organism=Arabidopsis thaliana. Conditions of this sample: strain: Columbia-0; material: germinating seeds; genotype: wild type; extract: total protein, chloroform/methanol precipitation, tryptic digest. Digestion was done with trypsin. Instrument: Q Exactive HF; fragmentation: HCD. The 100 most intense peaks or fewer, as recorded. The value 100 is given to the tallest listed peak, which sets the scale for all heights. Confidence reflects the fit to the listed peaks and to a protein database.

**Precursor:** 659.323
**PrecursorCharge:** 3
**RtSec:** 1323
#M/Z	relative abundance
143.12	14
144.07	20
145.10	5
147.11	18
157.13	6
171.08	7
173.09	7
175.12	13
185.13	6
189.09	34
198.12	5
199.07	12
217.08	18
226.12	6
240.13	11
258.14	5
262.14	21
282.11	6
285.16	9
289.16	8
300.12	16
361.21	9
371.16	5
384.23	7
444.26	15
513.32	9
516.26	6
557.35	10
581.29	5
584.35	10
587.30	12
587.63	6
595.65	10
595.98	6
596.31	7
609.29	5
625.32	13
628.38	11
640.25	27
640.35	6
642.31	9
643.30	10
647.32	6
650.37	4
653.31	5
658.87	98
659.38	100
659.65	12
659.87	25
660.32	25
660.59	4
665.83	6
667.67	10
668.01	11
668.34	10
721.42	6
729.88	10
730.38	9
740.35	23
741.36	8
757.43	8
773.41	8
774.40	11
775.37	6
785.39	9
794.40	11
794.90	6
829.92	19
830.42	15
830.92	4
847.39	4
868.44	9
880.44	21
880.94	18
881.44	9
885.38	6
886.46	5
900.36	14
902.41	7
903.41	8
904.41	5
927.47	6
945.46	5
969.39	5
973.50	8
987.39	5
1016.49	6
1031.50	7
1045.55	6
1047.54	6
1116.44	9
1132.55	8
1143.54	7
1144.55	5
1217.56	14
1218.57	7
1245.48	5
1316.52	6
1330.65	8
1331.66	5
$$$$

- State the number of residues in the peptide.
  Residue count: 17.

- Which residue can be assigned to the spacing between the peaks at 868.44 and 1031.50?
  With a residue mass of 163.06, tyrosine (Y) matches the gap of 163.06.

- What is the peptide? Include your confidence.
  DTTAEKLGEYKDYTVDK
Match confidence: near certain, 99%

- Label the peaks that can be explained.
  [(189.09, "a2"), (740.35, "y6"), (880.44, "y15^2"), (262.14, "y2"), (829.92, "y14^2"), (147.11, "y1"), (880.94, "y15^2 isotope"), (217.08, "b2"), (300.12, "b3-H2O"), (830.42, "y14^2 isotope"), (1217.56, "y10"), (625.32, "y5"), (199.07, "b2-H2O"), (587.30, "y15^3"), (794.40, "y13^2"), (729.88, "y12^2"), (868.44, "y7"), (361.21, "y3"), (881.44, "y15^2 2nd isotope"), (785.39, "y13-H2O^2"), (730.38, "y12^2 isotope"), (1330.65, "y11"), (1218.57, "y10 isotope"), (1031.50, "y8"), (516.26, "y8^2"), (794.90, "y13^2 isotope"), (587.63, "y15^3 isotope"), (665.83, "y11^2"), (1331.66, "y11 isotope"), (371.16, "b4-H2O"), (609.29, "y10^2"), (653.31, "precursor-H2O^3"), (945.46, "b9"), (830.92, "y14^2 2nd isotope")]